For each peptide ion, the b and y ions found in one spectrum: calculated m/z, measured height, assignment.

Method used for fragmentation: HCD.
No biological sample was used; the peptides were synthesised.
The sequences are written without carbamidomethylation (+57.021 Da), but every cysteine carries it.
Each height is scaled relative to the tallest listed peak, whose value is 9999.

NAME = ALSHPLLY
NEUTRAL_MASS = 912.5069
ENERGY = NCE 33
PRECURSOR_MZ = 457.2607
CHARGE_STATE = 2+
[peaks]
182.08 | 9999 y1
185.13 | 1200 b2
295.17 | 1700 y2
310.18 | 300 b6++
408.25 | 300 y3
409.22 | 4399 b4
505.30 | 2099 y4
506.27 | 1600 b5
619.36 | 6401 b6
729.39 | 600 y6
732.44 | 1800 b7
842.48 | 200 y7

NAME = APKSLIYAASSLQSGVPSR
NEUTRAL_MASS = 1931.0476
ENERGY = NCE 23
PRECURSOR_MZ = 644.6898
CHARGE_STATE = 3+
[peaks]
175.12 | 270 y1
262.15 | 270 y2
297.19 | 135 b3
359.20 | 9999 y3
365.70 | 1351 y7++
387.23 | 270 b7++
422.24 | 676 y8++
422.75 | 1487 b8++
458.27 | 2702 y4
465.75 | 405 y9++
497.31 | 270 b5
501.78 | 946 b10++
509.27 | 405 y10++
515.29 | 5810 y5
544.79 | 135 y11++
545.30 | 676 b11++
601.84 | 810 b12++
602.33 | 9730 y6
610.39 | 1756 b6
661.84 | 270 y13++
665.87 | 2837 b13++
709.39 | 1621 b14++
730.38 | 9325 y7
737.90 | 946 b15++
773.46 | 2433 b7
787.43 | 2433 b16++
843.47 | 2027 y8
844.49 | 2162 b8
915.53 | 1621 b9
930.50 | 1487 y9
1002.56 | 676 b10
1017.53 | 1621 y10
1088.57 | 676 y11
1089.59 | 1081 b11
1159.61 | 270 y12
1202.68 | 540 b12

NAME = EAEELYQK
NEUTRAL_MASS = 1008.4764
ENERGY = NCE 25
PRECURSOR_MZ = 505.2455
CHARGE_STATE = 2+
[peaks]
147.11 | 3701 y1
201.09 | 1700 b2
275.17 | 3401 y2
330.13 | 400 b3
405.21 | 800 y6++
438.23 | 9999 y3
440.72 | 400 y7++
459.17 | 200 b4
551.32 | 7402 y4
572.26 | 200 b5
680.36 | 5898 y5
735.32 | 100 b6
809.40 | 4599 y6
880.44 | 700 y7

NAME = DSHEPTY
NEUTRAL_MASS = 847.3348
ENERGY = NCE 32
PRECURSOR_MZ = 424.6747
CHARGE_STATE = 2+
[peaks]
182.08 | 9999 y1
235.09 | 300 b4++
283.13 | 900 y2
340.13 | 5698 b3
469.17 | 8900 b4
566.22 | 1700 b5
667.27 | 1200 b6

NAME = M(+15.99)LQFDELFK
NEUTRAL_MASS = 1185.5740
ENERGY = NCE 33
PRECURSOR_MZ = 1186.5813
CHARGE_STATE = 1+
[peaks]
147.11 | 1200 y1
261.13 | 3798 b2
294.18 | 5200 y2
389.19 | 9999 b3
407.27 | 3200 y3
536.31 | 6000 y4
651.33 | 4399 y5
780.32 | 3798 b6
798.40 | 5898 y6
893.41 | 1300 b7
926.46 | 3798 y7
1039.55 | 2199 y8

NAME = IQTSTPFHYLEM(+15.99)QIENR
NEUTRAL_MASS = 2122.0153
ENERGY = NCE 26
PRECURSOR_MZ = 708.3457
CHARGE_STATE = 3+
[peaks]
242.15 | 3100 b2
289.16 | 300 y2
343.20 | 500 b3
418.20 | 500 y3
531.29 | 300 y4
659.33 | 500 b11++
674.82 | 300 y10++
796.87 | 2199 b13++
806.38 | 300 y6
847.40 | 600 y13++
890.92 | 1700 y14++
935.43 | 400 y7
941.44 | 9999 y15++
1005.47 | 600 y16++
1048.51 | 400 y8
1211.57 | 300 y9

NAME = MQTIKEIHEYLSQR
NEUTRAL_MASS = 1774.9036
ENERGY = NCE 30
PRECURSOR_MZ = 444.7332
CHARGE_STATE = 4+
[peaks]
175.12 | 2300 y1
195.61 | 200 y3++
260.11 | 1899 b2
303.18 | 1700 y2
361.15 | 800 b3
390.21 | 9999 y3
491.26 | 900 b8++
503.29 | 5898 y4
506.28 | 1200 y12+++
523.27 | 1300 y8++
548.96 | 300 y13+++
555.78 | 1600 b9++
587.80 | 1100 y9++
637.32 | 1200 b10++
651.84 | 2900 y10++
666.36 | 5200 y5
708.39 | 1500 y11++
795.40 | 3999 y6
844.46 | 300 b7
932.46 | 1000 y7
1174.59 | 200 y9

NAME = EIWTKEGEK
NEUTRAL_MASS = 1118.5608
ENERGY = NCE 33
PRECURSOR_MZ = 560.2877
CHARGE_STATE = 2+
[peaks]
147.11 | 4199 y1
243.13 | 1200 b2
276.16 | 200 y2
333.18 | 2199 y3
346.18 | 400 y6++
429.21 | 300 b3
439.22 | 3701 y7++
462.22 | 3300 y4
495.77 | 700 y8++
590.31 | 3899 y5
691.36 | 8500 y6
844.42 | 200 b7
877.44 | 9999 y7
990.53 | 300 y8

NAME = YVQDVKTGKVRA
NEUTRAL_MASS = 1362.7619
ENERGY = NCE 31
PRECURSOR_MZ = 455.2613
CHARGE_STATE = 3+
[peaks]
246.16 | 230 y2
263.14 | 2413 b2
316.20 | 345 y6++
345.22 | 460 y3
380.25 | 1149 y7++
391.20 | 345 b3
429.78 | 3217 y8++
473.32 | 345 y4
487.29 | 2988 y9++
506.22 | 460 b4
530.34 | 1839 y5
551.32 | 9999 y10++
600.86 | 5400 y11++
631.39 | 3447 y6
759.48 | 1494 y7
858.55 | 575 y8
973.58 | 575 y9

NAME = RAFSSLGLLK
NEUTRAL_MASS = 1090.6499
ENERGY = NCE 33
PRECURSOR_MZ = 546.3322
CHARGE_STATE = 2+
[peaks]
147.11 | 5771 y1
260.20 | 4231 y2
360.20 | 769 b7++
430.30 | 769 y4
549.28 | 1153 b5
662.36 | 769 b6
719.38 | 8847 b7
832.47 | 9999 b8
945.55 | 3845 b9

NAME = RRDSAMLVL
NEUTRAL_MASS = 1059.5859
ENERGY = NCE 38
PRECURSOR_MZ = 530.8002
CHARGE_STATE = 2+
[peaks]
132.10 | 1111 y1
231.17 | 1777 y2
258.14 | 778 b4++
293.66 | 1777 b5++
313.21 | 555 b2
359.18 | 9774 b6++
415.72 | 9999 b7++
428.24 | 555 b3
465.25 | 2556 b8++
586.31 | 555 b5
717.35 | 2778 b6
830.43 | 2110 b7
929.50 | 222 b8